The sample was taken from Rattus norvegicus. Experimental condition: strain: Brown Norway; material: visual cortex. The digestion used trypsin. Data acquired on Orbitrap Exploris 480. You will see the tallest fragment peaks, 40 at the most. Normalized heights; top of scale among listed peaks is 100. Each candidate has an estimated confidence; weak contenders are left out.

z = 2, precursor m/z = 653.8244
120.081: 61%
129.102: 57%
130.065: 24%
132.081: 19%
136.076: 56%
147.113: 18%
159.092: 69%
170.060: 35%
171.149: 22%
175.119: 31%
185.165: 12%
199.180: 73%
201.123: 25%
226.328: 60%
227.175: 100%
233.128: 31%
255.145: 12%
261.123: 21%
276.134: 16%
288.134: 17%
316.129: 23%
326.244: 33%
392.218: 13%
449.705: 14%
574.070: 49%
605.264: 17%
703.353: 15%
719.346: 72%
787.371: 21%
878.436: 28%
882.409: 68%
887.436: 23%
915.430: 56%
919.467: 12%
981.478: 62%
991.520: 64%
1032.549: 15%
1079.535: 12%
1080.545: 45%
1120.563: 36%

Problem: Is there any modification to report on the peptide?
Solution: No.

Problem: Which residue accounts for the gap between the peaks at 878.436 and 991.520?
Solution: The spacing comes out at 113.084. That corresponds to leucine or isoleucine (L/I), residue mass 113.084.

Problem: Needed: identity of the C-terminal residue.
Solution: L/I, leucine or isoleucine.

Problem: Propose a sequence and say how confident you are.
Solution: WELSRDQPYL, 99%

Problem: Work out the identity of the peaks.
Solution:
- imm(Y), 136.076
- imm(W), 159.092
- a2, 288.134
- b2, 316.129
- y3, 392.218
- b7-NH3^2, 449.705
- b6, 787.371
- y7, 878.436
- a7, 887.436
- b7, 915.430
- y8, 991.520
- y9, 1120.563

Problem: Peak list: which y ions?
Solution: y3, y7, y8 and y9.

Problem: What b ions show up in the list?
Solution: b2, b6 and b7.

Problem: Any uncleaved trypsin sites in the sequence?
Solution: missed=1; after R5.

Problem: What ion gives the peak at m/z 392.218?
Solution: m/z 392.218, ion y3, the last 3 residues (PYL), charge 1+.